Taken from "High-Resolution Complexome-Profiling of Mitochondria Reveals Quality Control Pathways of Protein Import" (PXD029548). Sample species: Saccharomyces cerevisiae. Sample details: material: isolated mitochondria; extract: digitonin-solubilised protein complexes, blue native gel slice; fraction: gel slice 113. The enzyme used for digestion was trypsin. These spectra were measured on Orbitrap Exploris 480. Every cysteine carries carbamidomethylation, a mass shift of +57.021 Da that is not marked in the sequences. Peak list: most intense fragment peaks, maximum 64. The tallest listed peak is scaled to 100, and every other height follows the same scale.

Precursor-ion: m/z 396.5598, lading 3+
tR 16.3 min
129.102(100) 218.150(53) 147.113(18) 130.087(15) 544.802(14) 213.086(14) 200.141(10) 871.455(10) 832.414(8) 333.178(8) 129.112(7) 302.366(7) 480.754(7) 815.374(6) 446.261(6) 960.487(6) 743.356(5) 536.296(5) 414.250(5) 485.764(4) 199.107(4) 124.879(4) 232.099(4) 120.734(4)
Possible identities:
1. VKKQEELDAK, probability 99%
Modified residues: none
Elemental formula: C51H90N14O18
Calculated mass: 1186.6558 Da
Matched intensity: 80%
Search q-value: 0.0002
Organism: Saccharomyces cerevisiae
Stretches of unproven order: Q4-E6
Annotation: 129.102 y1-H2O | 218.150 y2 | 147.113 y1 | 130.087 y1-NH3 | 544.802 y9 2+ | 200.141 y2-H2O | 832.414 y7 | 333.178 y3 | 480.754 y8 2+ | 815.374 y7-NH3 | 446.261 y4 | 960.487 y8 | 536.296 y9-NH3 2+ | 485.764 b8 2+